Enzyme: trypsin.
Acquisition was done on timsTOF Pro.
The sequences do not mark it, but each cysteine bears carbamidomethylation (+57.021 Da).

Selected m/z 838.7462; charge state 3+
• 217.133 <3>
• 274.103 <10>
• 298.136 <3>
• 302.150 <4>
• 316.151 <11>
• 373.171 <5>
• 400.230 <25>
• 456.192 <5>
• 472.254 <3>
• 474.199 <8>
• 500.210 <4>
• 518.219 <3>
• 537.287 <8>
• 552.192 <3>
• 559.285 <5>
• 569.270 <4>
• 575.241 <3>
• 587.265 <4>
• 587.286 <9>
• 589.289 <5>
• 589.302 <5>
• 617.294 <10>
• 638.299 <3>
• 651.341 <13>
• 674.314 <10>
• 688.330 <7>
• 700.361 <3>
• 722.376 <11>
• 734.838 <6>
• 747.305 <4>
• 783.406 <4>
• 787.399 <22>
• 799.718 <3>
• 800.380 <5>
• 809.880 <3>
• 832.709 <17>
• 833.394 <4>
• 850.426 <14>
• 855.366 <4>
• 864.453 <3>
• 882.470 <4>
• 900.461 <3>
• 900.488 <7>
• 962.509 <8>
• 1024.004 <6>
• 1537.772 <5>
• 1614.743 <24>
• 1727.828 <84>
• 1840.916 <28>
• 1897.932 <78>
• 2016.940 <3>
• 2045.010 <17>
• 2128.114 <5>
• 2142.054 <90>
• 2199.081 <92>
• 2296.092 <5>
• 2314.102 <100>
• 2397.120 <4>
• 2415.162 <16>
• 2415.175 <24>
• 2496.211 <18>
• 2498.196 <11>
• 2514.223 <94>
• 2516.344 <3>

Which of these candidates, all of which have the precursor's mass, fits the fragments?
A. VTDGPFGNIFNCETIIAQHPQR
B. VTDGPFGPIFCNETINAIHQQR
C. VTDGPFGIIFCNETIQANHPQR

Pick C, VTDGPFGIIFCNETIQANHPQR.

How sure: 0.99
Assignments: 274.10 (int TDG); 298.14 (b3-H2O); 302.15 (int GPF); 316.15 (b3); 373.17 (b4); 400.23 (y3); 537.29 (y4); 589.30 (a6); 617.29 (b6); 674.31 (b7); 722.38 (y6); 787.40 (b8); 833.39 (y7-NH3); 850.43 (y7); 882.47 (b9-H2O); 900.49 (b9); 1614.74 (y13); 1727.83 (y14); 1840.92 (y15); 1897.93 (y16); 2045.01 (y17); 2142.05 (y18); 2199.08 (y19); 2296.09 (y20-H2O); 2314.10 (y20); 2397.12 (y21-H2O); 2415.16 (y21); 2514.22 (prec)